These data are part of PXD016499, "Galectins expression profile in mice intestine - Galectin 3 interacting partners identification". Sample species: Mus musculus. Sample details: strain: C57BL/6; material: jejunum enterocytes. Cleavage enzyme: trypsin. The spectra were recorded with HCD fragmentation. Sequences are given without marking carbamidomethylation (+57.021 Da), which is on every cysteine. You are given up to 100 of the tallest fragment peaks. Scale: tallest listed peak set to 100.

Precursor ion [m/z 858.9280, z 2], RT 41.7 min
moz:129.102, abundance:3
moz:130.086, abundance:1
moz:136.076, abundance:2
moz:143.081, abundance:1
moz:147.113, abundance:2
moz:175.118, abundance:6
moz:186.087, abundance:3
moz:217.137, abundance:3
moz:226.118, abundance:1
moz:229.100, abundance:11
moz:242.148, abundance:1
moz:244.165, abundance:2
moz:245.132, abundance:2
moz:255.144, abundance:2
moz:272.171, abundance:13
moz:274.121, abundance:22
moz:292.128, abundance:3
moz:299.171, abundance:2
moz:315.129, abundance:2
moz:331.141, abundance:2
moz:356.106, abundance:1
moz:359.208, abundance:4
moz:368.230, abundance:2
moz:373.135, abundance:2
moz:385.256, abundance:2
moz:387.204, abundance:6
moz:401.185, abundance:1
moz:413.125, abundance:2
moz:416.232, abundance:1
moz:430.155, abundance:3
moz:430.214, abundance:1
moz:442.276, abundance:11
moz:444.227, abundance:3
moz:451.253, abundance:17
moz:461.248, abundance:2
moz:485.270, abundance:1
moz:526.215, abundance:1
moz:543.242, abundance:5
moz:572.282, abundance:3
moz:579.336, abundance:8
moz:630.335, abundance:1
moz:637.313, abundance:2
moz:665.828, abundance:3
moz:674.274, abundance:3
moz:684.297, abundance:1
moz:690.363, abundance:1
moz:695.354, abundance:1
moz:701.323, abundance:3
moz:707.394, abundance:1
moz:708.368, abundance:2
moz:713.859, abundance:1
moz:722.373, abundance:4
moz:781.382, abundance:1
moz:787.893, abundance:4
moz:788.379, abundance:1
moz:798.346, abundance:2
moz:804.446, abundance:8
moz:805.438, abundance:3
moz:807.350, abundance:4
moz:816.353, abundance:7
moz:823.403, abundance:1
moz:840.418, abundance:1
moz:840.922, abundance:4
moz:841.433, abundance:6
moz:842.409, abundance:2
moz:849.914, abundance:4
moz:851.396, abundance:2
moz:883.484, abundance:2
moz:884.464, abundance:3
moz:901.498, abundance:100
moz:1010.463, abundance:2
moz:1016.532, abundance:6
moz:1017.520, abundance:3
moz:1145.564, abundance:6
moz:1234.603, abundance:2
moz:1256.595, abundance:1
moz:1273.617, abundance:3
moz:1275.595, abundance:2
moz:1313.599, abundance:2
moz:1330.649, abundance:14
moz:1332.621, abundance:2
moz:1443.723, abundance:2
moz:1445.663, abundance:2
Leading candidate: AAMLGQEDPPQHGLPR (very high, 99%)
Elemental formula: C73H117N23O23S | Precursor error: +0.1 ppm | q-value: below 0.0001 | Organism: Mus musculus
Fragment annotation: 143.081 = b2 | 175.118 = y1 | 186.087 = GQ internal | 217.137 = ML-CO internal | 226.118 = PQ internal | 245.132 = ML internal | 255.144 = y2-NH3 | 272.171 = y2 | 274.121 = b3 | 299.171 = LGQ internal | 315.129 = GQE internal | 359.208 = a4 | 368.230 = y3-NH3 | 373.135 = QED internal | 385.256 = y3 | 387.204 = b4 | 416.232 = a5 | 430.155 = GQED internal | 430.214 = MLGQ internal | 442.276 = y4 | 444.227 = b5 | 451.253 = y8 2+ | 572.282 = b6 | 579.336 = y5 | 630.335 = PPQHGL internal | 637.313 = y11 2+ | 665.828 = y12 2+ | 684.297 = b7-NH3 | 690.363 = y6-NH3 | 701.323 = b7 | 707.394 = y6 | 713.859 = y13-NH3 2+ | 722.373 = y13 2+ | 787.893 = y14 2+ | 798.346 = b8-H2O | 804.446 = y7 | 816.353 = b8 | 823.403 = y15 2+ | 849.914 = p-H2O 2+ | 884.464 = y8-NH3 | 901.498 = y8 | 1010.463 = b10 | 1016.532 = y9 | 1145.564 = y10 | 1256.595 = y11-NH3 | 1273.617 = y11 | 1275.595 = b12 | 1313.599 = y12-NH3 | 1330.649 = y12 | 1443.723 = y13 | 1445.663 = b14